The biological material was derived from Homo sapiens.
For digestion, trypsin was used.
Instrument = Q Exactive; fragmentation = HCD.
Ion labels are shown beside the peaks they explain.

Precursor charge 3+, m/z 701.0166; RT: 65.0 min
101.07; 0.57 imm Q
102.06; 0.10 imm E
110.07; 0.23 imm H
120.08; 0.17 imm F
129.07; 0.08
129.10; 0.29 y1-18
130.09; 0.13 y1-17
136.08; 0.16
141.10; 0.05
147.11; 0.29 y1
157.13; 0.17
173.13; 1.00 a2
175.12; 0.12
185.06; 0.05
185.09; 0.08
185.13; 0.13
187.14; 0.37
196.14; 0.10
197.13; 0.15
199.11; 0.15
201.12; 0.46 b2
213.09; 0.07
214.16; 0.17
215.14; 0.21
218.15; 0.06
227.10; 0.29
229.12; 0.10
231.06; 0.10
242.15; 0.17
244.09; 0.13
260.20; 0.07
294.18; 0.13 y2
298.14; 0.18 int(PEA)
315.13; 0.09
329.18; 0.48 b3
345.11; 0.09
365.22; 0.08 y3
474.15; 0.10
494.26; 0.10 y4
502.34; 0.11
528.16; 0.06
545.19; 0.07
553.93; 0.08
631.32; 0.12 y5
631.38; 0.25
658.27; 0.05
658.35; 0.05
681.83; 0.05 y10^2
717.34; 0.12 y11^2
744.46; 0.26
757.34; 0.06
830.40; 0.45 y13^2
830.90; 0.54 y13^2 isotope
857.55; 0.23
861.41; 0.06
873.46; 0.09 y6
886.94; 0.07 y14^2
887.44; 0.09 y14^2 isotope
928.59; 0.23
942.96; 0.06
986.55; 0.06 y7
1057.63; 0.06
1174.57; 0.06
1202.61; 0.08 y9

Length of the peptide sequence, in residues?
Its length is 17 residues.

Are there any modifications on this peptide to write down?
Yes, record carbamidomethylation on C8 and a diglycine remnant of ubiquitin on K12.

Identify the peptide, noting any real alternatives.
SLQLPEAC[Carbamidomethyl]SEIK[GG]HEAFK [secure, 99%]